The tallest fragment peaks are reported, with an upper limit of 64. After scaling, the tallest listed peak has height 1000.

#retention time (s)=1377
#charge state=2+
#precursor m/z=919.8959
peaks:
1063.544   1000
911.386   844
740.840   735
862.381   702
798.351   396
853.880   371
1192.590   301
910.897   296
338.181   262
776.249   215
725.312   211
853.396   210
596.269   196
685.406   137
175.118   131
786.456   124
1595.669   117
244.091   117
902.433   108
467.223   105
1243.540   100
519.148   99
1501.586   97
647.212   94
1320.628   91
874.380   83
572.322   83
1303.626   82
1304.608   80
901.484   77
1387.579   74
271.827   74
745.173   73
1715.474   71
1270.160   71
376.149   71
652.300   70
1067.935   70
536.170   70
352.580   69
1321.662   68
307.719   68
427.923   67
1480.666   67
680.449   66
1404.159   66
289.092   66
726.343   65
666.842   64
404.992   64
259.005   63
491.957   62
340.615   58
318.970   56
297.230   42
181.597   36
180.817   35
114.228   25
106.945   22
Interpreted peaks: y1 +R at 175.118, y2 +Y at 338.181, y3 +E at 467.223, y4 +E at 596.269, y5 +E at 725.312, y6 +K at 853.396, y8 +PL at 1063.544, y9 +E at 1192.590, y10 +Q at 1320.628, y11 +C[Carbamidomethyl] at 1480.666, y11(2+) at 740.840, y12 +D at 1595.669, y12(2+) at 798.351, y13(2+) +Q at 862.381, b2 +DQ at 244.091, b4 +DC[Carbamidomethyl] at 519.148, b5 +Q at 647.212, b6 +E at 776.249, b10 at 1243.540, b12 +EE at 1501.586, y10-NH3 at 1303.626, y10-NH3(2+) at 652.300, y13-NH3(2+) at 853.880, prec-H2O(2+) at 910.897, prec-NH3(2+) at 911.386
Possible identities:
- DQDC[Carbamidomethyl]QEPLKEEEYR - high, 99%
PTMs: carbamidomethylation on C4 | Share of listed intensity explained: 75%

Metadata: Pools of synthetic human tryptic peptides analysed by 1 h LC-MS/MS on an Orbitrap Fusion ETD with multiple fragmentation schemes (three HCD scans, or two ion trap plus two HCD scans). Recorded for this sample: run type: standard. The experiment used HCD for fragmentation. The sample consists of synthetic peptides.